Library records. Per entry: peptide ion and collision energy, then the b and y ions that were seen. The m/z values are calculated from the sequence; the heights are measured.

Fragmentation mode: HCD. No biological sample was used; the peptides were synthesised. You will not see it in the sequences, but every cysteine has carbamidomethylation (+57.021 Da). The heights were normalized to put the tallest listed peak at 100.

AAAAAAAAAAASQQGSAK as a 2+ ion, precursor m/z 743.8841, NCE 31
143.081[12%] b2
147.113[6%] y1
214.119[49%] b3
218.150[6%] y2
285.156[68%] b4
305.182[7%] y3
356.193[88%] b5
362.203[14%] y4
427.230[100%] b6
490.262[12%] y5
498.267[77%] b7
569.304[55%] b8
618.321[10%] y6
640.341[33%] b9
705.353[38%] y7
711.378[14%] b10
776.390[49%] y8
782.416[4%] b11
847.427[61%] y9
918.464[69%] y10
989.501[67%] y11
1060.538[52%] y12
1131.575[36%] y13
1202.612[17%] y14
1273.650[3%] y15

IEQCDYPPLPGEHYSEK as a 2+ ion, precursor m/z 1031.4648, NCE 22
147.113[2%] y1
243.134[1%] b2
276.155[2%] y2
363.187[8%] y3
371.193[8%] b3
526.251[5%] y4
531.223[5%] b4
627.312[5%] y11++
646.250[27%] b5
663.310[6%] y5
809.313[48%] b6
846.372[6%] y14++
849.374[2%] y7
906.366[5%] b7
910.401[19%] y15++
946.427[67%] y8
958.412[6%] b16++
974.923[6%] y16++
1003.419[2%] b8
1059.510[3%] y9
1116.503[31%] b9
1156.563[12%] y10
1253.616[100%] y11
1399.620[2%] b12
1416.679[19%] y12
1531.706[5%] y13
1536.679[2%] b13
1691.737[2%] y14
1699.742[2%] b14

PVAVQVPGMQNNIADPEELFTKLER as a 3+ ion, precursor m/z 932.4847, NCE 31
175.119[23%] y1
197.128[46%] b2
268.166[76%] b3
304.162[5%] y2
367.234[42%] b4
417.246[12%] y3
495.293[66%] b5
518.295[6%] y8++
545.341[7%] y4
594.361[79%] b6
631.343[48%] y10++
646.388[10%] y5
724.375[6%] y12++
793.457[17%] y6
879.476[10%] b9
906.541[11%] y7
958.989[6%] y16++
1007.534[6%] b10
1035.583[7%] y8
1101.547[89%] y19++
1151.081[16%] y20++
1235.620[13%] b12
1261.679[100%] y10
1300.163[9%] y23++
1376.706[26%] y11
1447.743[30%] y12
1560.827[7%] y13

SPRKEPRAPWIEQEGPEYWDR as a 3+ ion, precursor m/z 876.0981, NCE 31
175.119[100%] y1
185.092[7%] b2
290.146[6%] y2
341.193[15%] b3
426.246[11%] b7++
469.288[8%] b4
476.225[8%] y3
598.331[33%] b5
603.331[8%] b10++
639.289[25%] y4
659.873[3%] b11++
695.383[5%] b6
724.394[13%] b12++
768.331[4%] y5
788.423[7%] b13++
852.944[12%] b14++
865.384[10%] y6
881.455[13%] b15++

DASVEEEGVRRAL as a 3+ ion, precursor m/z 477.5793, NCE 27
132.102[1%] y1
187.071[13%] b2
274.103[4%] b3
336.219[2%] y6++
400.741[2%] y7++
465.262[7%] y8++
529.783[43%] y9++
579.317[28%] y10++
622.833[100%] y11++
658.352[2%] y12++

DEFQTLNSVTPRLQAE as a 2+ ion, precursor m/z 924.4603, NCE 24
148.060[2%] y1
219.098[3%] y2
245.077[13%] b2
347.156[4%] y3
392.145[9%] b3
460.240[2%] y4
520.204[9%] b4
616.341[4%] y5
621.251[19%] b5
713.394[100%] y6
728.891[7%] y13++
734.336[14%] b6
751.386[1%] b13++
802.426[7%] y14++
814.442[74%] y7
848.378[7%] b7
850.934[4%] b15++
913.510[18%] y8
935.411[8%] b8
1000.542[24%] y9
1034.479[5%] b9
1114.585[40%] y10
1135.527[9%] b10
1227.669[11%] y11
1328.717[9%] y12
1388.680[1%] b12

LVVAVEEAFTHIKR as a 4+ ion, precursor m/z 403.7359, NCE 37
175.119[52%] y1
213.160[100%] b2
267.829[2%] y6+++
277.182[52%] y4++
303.214[34%] y2
312.228[62%] b3
327.706[40%] y5++
383.265[41%] b4
401.240[24%] y6++
416.298[60%] y3
436.759[19%] y7++
482.334[3%] b5
501.280[5%] y8++
553.357[62%] y4
565.801[2%] y9++
611.376[1%] b6
654.405[52%] y5
801.473[19%] y6
872.510[12%] y7
1001.553[5%] y8
1130.595[3%] y9